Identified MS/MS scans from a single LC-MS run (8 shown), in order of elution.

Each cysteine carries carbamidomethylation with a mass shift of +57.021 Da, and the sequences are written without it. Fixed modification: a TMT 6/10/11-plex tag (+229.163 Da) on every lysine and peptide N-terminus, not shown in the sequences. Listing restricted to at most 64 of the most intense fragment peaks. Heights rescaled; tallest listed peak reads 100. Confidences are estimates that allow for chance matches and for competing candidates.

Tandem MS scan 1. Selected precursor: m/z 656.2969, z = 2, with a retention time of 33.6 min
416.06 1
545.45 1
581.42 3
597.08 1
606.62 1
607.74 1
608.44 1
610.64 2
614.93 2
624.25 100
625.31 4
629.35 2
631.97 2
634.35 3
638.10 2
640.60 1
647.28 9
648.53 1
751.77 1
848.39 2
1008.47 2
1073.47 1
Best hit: DVQM(+15.99)ECER
Assignment confidence: 90%
Chemical formula: C48[13C]4H87N14[15N]O20S2
Theoretical neutral mass: 1310.5798 Da
Error: -0.4 ppm
Protein match: Splicing factor U2AF 50 kDa subunit (PAPYR_10408, A0ABQ8UD87)
Position in protein: 597-604
Neutral mass: 1310.579 Da
Order not fixed by the main ion series: D1-E5, E7-R8
Peak labels:
* 647.28 = prec-H2O^2+
* 848.39 = b5
* 1008.47 = b6

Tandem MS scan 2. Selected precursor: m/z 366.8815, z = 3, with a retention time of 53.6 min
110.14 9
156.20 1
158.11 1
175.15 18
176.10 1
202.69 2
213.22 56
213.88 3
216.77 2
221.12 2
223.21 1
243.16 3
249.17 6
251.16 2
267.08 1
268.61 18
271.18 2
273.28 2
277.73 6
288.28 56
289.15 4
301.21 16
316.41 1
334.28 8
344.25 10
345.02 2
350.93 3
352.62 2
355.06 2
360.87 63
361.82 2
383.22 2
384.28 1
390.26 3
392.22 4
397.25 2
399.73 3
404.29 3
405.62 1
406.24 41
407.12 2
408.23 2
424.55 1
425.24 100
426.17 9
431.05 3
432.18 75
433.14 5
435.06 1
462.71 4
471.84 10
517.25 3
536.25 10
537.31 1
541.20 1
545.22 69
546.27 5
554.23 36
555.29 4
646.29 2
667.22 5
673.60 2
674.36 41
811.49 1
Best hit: AMLEHIR
Assignment confidence: 99%
Chemical formula: C45[13C]4H84N13[15N]O12S
Theoretical neutral mass: 1097.6218 Da
Error: +0.8 ppm
Protein match: cysteine--tRNA ligase (PAPYR_3991, A0ABQ8UL42)
Position in protein: 448-454
Neutral mass: 1097.623 Da
Order not fixed by the main ion series: none
Peak labels:
* 110.14 = immonium H
* 175.15 = y1
* 213.22 = y3^2+
* 268.61 = y4-H2O^2+
* 277.73 = y4^2+
* 288.28 = y2
* 301.21 = b1
* 334.28 = y5^2+
* 360.87 = prec-H2O^3+
* 399.73 = y6^2+
* 404.29 = a2
* 406.24 = b5^2+
* 425.24 = y3
* 426.17 = y3 13C
* 432.18 = b2
* 433.14 = b2 13C
* 462.71 = b6^2+
* 517.25 = a3
* 536.25 = y4-H2O
* 537.31 = y4-H2O 13C
* 545.22 = b3
* 546.27 = b3 13C
* 554.23 = y4
* 555.29 = y4 13C
* 667.22 = y5
* 674.36 = b4

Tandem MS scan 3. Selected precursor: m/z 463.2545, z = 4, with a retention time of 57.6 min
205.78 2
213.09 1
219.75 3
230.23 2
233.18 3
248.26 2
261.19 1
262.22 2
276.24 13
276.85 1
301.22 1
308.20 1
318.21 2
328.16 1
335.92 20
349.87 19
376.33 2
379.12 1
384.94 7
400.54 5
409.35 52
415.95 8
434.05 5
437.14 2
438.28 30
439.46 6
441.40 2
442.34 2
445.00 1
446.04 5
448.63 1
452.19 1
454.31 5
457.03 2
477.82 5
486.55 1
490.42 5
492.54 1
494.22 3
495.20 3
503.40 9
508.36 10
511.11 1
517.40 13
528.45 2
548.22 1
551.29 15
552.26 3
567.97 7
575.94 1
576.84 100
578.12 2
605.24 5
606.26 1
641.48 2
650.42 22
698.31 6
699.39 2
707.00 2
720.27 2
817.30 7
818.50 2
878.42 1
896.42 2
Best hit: AHLFPTHPDDNK
Assignment confidence: 99%
Chemical formula: C78[13C]8H130N20[15N]2O23
Theoretical neutral mass: 1848.9888 Da
Error: +0.0 ppm
Protein match: 7-dehydrocholesterol reductase (PAPYR_1537, A0ABQ8UTK4)
Position in protein: 167-178
Neutral mass: 1848.989 Da
Order not fixed by the main ion series: A1-H2, P5-T6, D10-N11
Peak labels:
* 219.75 = b2^2+
* 276.24 = b3^2+
* 349.87 = b4^2+
* 376.33 = y1
* 409.35 = y5^2+
* 438.28 = b2
* 439.46 = b2 13C
* 477.82 = y6^2+
* 508.36 = b7-H2O^2+
* 517.40 = b7^2+
* 551.29 = b3
* 552.26 = b3 13C
* 576.84 = y8^2+
* 605.24 = y3
* 606.26 = y3 13C
* 650.42 = y9^2+
* 698.31 = b4
* 699.39 = b4 13C
* 707.00 = y10^2+
* 720.27 = y4
* 817.30 = y5
* 818.50 = y5 13C

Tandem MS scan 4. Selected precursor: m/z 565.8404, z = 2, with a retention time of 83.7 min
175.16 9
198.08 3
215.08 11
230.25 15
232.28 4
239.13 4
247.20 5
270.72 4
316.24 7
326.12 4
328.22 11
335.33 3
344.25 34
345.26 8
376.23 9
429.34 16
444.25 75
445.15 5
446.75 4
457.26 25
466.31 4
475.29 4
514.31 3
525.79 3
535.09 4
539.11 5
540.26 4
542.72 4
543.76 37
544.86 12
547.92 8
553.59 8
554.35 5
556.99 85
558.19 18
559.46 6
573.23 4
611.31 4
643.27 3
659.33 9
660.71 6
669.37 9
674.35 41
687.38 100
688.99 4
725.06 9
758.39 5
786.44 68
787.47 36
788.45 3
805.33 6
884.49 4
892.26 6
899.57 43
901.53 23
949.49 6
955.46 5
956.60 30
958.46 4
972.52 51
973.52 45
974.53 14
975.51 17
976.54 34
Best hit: NITEVLGR
Assignment confidence: 99%
Chemical formula: C46[13C]4H88N13[15N]O15
Theoretical neutral mass: 1129.6658 Da
Error: +0.4 ppm
Protein match: 25.3 kDa vesicle transport protein (PAPYR_937, A0ABQ8UT58)
Position in protein: 150-157
Neutral mass: 1129.666 Da
Order not fixed by the main ion series: T3-E4
Peak labels:
* 175.16 = y1
* 215.08 = y2-NH3
* 232.28 = y2
* 316.24 = a1
* 328.22 = y3-NH3
* 344.25 = b1
* 345.26 = y3
* 429.34 = a2
* 444.25 = y4
* 445.15 = y4 13C
* 457.26 = b2
* 556.99 = prec-H2O^2+
* 669.37 = b4-H2O
* 674.35 = y6
* 687.38 = b4
* 786.44 = b5
* 787.47 = y7
* 788.45 = y7 13C
* 899.57 = b6
* 956.60 = b7

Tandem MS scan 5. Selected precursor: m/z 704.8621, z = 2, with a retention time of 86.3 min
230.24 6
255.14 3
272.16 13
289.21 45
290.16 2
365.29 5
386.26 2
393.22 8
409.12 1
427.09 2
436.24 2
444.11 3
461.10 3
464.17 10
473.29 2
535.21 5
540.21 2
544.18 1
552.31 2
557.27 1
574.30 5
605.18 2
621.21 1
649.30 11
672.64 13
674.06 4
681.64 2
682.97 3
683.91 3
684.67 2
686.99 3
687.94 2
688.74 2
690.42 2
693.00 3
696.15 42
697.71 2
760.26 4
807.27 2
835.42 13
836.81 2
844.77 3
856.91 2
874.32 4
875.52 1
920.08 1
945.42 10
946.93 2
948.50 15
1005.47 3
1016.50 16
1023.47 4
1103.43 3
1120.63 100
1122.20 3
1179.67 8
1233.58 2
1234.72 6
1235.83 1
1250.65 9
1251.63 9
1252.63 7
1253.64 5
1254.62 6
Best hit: YAANWLGDNR
Assignment confidence: 99%
Chemical formula: C60[13C]4H94N17[15N]O18
Theoretical neutral mass: 1407.7098 Da
Error: -0.1 ppm
Protein match: Alpha-glucosidase 2 (PAPYR_2703, A0ABQ8UNW1)
Position in protein: 515-524
Neutral mass: 1407.710 Da
Order not fixed by the main ion series: none
Peak labels:
* 272.16 = y2-NH3
* 289.21 = y2
* 365.29 = a1
* 386.26 = y3-H2O
* 393.22 = b1
* 436.24 = a2
* 444.11 = y4-NH3
* 461.10 = y4
* 464.17 = b2
* 535.21 = b3
* 574.30 = y5
* 649.30 = b4
* 696.15 = prec-H2O^2+
* 760.26 = y6
* 835.42 = b5
* 874.32 = y7
* 945.42 = y8
* 948.50 = b6
* 1005.47 = b7
* 1016.50 = y9
* 1103.43 = b8-NH3
* 1120.63 = b8
* 1234.72 = b9
* 1235.83 = b9 13C

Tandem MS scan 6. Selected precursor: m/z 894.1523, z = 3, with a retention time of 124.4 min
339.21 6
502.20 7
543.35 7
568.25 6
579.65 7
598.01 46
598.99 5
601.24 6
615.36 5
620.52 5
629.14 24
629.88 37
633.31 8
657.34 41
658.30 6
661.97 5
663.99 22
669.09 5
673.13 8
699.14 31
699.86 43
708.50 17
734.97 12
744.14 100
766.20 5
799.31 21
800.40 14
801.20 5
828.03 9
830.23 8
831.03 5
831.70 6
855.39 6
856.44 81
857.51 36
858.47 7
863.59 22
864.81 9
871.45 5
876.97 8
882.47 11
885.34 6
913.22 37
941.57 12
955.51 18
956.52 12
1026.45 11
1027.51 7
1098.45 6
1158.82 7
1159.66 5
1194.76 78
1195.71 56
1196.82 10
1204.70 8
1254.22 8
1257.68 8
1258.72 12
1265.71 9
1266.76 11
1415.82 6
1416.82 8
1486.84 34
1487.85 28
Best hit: VTLNPSSDDVSAAPAAVGPESLVVR
Assignment confidence: 99%
Chemical formula: C113[13C]4H195N30[15N]O40
Theoretical neutral mass: 2679.4282 Da
Error: +2.6 ppm
Protein match: Uncharacterized protein (PAPYR_9106, A0ABQ8U998)
Position in protein: 103-127
Neutral mass: 2679.435 Da
Order not fixed by the main ion series: V1-L3, P5-S7, D8-V10, P14-A15, P19-R25
Peak labels:
* 543.35 = b3
* 598.01 = y12^2+
* 633.31 = y13^2+
* 657.34 = b4
* 658.30 = b4 13C
* 669.09 = y14^2+
* 708.50 = b12^2+
* 734.97 = b13-H2O^2+
* 744.14 = b13^2+
* 799.31 = y7
* 800.40 = y7 13C
* 828.03 = b15^2+
* 856.44 = y8
* 857.51 = y8 13C
* 863.59 = b16^2+
* 876.97 = y18^2+
* 913.22 = b17^2+
* 941.57 = b18^2+
* 955.51 = y9
* 956.52 = y9 13C
* 1026.45 = y10
* 1027.51 = y10 13C
* 1194.76 = y12
* 1195.71 = y12 13C
* 1257.68 = b10
* 1265.71 = y13
* 1415.82 = b12
* 1486.84 = b13
* 1487.85 = b13 13C

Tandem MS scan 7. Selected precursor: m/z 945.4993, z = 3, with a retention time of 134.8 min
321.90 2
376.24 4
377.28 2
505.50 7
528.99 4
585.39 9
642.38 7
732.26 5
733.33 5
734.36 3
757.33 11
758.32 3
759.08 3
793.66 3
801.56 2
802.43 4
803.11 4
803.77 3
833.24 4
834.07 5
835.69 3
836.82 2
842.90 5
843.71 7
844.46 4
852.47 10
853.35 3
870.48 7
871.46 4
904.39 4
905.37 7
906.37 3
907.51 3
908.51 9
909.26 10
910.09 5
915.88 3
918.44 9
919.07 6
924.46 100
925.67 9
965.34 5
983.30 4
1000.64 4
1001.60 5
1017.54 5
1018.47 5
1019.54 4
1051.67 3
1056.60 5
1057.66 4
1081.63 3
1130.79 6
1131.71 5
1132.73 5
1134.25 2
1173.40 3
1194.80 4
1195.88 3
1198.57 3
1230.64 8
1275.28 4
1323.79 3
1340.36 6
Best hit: FLSQTGM(+15.99)AIELNDLWIDHEK
Assignment confidence: 99%
Chemical formula: C122[13C]8H202N28[15N]2O38S
Theoretical neutral mass: 2833.4726 Da
Error: +1.2 ppm
Protein match: RING-type domain-containing protein (PAPYR_6404, A0ABQ8UFE7)
Position in protein: 715-734
Neutral mass: 2833.476 Da
Order not fixed by the main ion series: F1-A8, I9-E10, L11-L14, H18-E19
Peak labels:
* 376.24 = y1
* 585.39 = y7^2+ or y12^3+
* 642.38 = y3
* 757.33 = y4
* 758.32 = y4 13C
* 852.47 = y5-H2O
* 853.35 = y5-H2O 13C
* 870.48 = y5
* 871.46 = y5 13C
* 1056.60 = y6
* 1057.66 = y6 13C
* 1081.63 = b8
* 1323.79 = b10

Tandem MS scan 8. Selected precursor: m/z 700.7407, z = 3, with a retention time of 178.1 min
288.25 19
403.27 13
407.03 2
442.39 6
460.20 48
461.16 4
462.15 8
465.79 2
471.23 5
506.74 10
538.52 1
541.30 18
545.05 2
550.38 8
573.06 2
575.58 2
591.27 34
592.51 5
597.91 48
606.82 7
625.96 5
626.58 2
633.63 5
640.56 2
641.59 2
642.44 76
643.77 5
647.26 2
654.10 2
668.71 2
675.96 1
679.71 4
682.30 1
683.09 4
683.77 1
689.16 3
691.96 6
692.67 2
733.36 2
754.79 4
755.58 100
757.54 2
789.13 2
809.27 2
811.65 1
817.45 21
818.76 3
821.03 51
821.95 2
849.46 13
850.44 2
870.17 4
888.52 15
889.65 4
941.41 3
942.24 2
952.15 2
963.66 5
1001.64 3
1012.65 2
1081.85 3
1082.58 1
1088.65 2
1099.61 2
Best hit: QILNATAASIAILMGDLR
Assignment confidence: 99%
Chemical formula: C89[13C]4H163N24[15N]O27S
Theoretical neutral mass: 2099.1976 Da
Error: +1.3 ppm
Protein match: CLASP N-terminal domain-containing protein (PAPYR_1986, A0ABQ8UV36)
Position in protein: 45-62
Neutral mass: 2099.200 Da
Order not fixed by the main ion series: Q1-I2, L3-A7
Peak labels:
* 288.25 = y2
* 403.27 = y3
* 460.20 = y4
* 461.16 = y4 13C
* 471.23 = b2
* 506.74 = b8^2+
* 541.30 = b9-H2O^2+
* 545.05 = y10^2+
* 550.38 = b9^2+
* 591.27 = y5
* 597.91 = b10-H2O^2+
* 642.44 = b11^2+
* 755.58 = b13^2+
* 817.45 = y7
* 821.03 = b14^2+
* 849.46 = b15^2+
* 888.52 = y8
* 889.65 = y8 13C
* 941.41 = b7
* 942.24 = b7 13C
* 963.66 = b17^2+
* 1001.64 = y9
* 1012.65 = b8
* 1088.65 = y10
* 1099.61 = b9

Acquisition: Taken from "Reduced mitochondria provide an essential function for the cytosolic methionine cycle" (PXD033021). Sample from Paratrimastix pyriformis. The sample: material: cells; tmt channels: differential centrifugation subcellular fractions (LOPIT). The digest was prepared with trypsin. Instrument: Orbitrap Fusion (fragmentation by CID). Fragment m/z values are accurate only to about 0.5.